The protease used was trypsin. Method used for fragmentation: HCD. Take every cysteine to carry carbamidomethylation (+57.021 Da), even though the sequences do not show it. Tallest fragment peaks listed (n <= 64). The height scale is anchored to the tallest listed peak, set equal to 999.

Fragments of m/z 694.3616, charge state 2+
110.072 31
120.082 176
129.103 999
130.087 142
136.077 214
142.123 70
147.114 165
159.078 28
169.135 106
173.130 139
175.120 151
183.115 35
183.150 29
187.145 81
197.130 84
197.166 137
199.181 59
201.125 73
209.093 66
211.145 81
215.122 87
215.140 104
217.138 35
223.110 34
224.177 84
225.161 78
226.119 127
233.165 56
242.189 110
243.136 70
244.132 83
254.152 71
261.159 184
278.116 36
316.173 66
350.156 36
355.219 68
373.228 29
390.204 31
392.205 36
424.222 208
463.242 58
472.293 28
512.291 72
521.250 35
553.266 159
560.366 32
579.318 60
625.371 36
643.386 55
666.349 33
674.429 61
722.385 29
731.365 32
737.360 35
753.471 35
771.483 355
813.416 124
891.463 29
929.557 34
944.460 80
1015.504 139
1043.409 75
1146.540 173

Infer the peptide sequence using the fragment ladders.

A neutral mass of 1386.709 Da follows from the precursor at m/z 694.3616 with charge 2+.

The y series goes from the C-terminus, and its starting value is water plus a proton (19.018):
y1 147.114: +128.096 = K
y2 261.159: +114.045 = N
y3 424.222: +163.063 = Y
y4 553.266: +129.044 = E
y5 666.349: +113.083 = L/I
y6 813.416: +147.067 = F
y7 944.460: +131.044 = M
y8 1015.504: +71.044 = A
y9 1146.540: +131.036 = M
End of the y ladder to MH+: 241.18 = perhaps K + L/I (order unknown)

b ions, from the N-terminus, starting at a proton (1.007):
b2 242.189: +241.182 = perhaps K + L/I (order unknown)
b3 373.228: +131.039 = M
b? 722.385: +349.157 = perhaps W + Y (order unknown)

These singly charged ions give only part of the sequence: {241.182}MAMFLEYNK. Mass does not tell L from I, so L stands for either.

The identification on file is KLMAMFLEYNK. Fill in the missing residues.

The gap of 241.182 is KL, calculated 241.179.
Whole peptide: calculated 1386.704 Da, measured 1386.709.

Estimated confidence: almost certain, 99%
Annotated peaks: immonium F 120.082; y_1-H2O 129.103; y_1-NH3 130.087; immonium Y 136.077; y_1 147.114; b_2-H2O 224.177; b_2-NH3 225.161; b_2 242.189; y_2-NH3 244.132; y_2 261.159; internal LMA 316.173; internal AMF 350.156; b_3-H2O 355.219; b_3 373.228; internal FLE 390.204; internal MFL 392.205; y_3 424.222; internal AMFL 463.242; internal MFLE 521.250; y_4 553.266; y_5 666.349; b_6 722.385; y_6 813.416; y_7 944.460; y_8 1015.504; y_9 1146.540